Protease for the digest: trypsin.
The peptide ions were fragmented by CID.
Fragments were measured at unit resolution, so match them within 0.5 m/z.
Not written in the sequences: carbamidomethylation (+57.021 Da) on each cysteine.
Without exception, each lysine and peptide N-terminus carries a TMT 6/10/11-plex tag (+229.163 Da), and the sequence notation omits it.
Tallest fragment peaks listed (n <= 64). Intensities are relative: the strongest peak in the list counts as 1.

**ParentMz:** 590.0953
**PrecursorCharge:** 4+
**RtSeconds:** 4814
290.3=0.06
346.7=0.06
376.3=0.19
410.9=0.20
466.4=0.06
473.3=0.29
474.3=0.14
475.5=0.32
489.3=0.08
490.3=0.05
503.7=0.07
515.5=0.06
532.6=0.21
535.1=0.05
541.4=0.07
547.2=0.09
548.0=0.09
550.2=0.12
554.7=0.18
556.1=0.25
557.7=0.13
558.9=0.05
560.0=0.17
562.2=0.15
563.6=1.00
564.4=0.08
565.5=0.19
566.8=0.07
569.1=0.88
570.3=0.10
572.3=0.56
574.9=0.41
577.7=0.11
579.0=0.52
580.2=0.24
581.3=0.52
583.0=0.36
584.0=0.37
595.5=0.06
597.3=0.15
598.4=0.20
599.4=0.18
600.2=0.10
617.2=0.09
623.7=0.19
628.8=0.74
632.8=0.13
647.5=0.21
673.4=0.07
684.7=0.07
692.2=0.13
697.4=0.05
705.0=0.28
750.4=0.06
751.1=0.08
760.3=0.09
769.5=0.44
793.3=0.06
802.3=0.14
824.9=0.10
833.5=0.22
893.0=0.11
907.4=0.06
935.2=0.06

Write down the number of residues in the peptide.
It has 17 residues.

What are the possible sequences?
HVLIQEDEASPHVLAIK
Posterior probability: 99%

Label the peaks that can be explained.
290.3 -> b3²⁺, 346.7 -> b4²⁺, 376.3 -> y1, 410.9 -> b5²⁺, 466.4 -> b2, 475.5 -> b6²⁺, 489.3 -> y2, 583.0 -> y9²⁺, 597.3 -> b8²⁺, 632.8 -> b9²⁺, 647.5 -> y10²⁺, 673.4 -> y4, 705.0 -> y11²⁺, 769.5 -> y12²⁺, 793.3 -> b12²⁺, 833.5 -> y13²⁺, 935.2 -> b15²⁺

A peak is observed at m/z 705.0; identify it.
The signal at m/z 705.0 corresponds to y11²⁺, namely the last 11 residues (DEASPHVLAIK), charge 2+.

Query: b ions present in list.
b2, b3, b4, b5, b6, b8, b9, b12 and b15.

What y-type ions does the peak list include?
y1, y2, y4, y9, y10, y11, y12 and y13.

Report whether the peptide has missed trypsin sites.
Zero.